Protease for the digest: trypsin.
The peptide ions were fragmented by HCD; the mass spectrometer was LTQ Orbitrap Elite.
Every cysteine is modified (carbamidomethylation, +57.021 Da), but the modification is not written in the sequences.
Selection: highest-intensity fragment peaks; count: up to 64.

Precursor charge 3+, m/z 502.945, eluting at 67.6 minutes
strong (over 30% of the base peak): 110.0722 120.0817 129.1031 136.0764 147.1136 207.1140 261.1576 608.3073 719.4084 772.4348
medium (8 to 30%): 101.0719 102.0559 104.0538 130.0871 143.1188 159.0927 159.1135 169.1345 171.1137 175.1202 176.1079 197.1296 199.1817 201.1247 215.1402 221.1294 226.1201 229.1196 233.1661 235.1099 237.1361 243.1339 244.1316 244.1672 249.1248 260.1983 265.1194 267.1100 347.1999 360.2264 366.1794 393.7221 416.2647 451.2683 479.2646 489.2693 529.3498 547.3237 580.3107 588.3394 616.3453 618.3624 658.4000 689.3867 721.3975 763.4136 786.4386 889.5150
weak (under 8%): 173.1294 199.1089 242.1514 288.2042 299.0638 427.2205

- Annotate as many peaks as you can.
  147.11 [y1 +K]; 261.16 [y2 +N]; 360.23 [y3 +V]; 489.27 [y4 +E]; 588.34 [y5 +V]; 689.39 [y6 +T]; 786.44 [y7 +P]; 393.72 [y7^2+]; 243.13 [b2 +LE]; 479.26 [b4 +VH]; 608.31 [b5 +E]; 721.40 [b6 +I]; 129.10 [y1-H2O]; 130.09 [y1-NH3]; 244.13 [y2-NH3]; 215.14 [a2]; 451.27 [a4]; 580.31 [a5]; 366.18 [int. EVH]; 427.22 [int. PTVE]; 102.06 [E immonium]; 110.07 [H immonium]

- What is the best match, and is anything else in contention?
  LEVHEIPTVEVNK
Confidence in the match: 0.99
Likely interfering peptide: IGITASALTR, 2+, precursor 501.80. Ions: 171.11 [b2]; 175.12 [y1]; 547.32 [y5]; 618.36 [y6]; 719.41 [y7]; 889.52 [y9]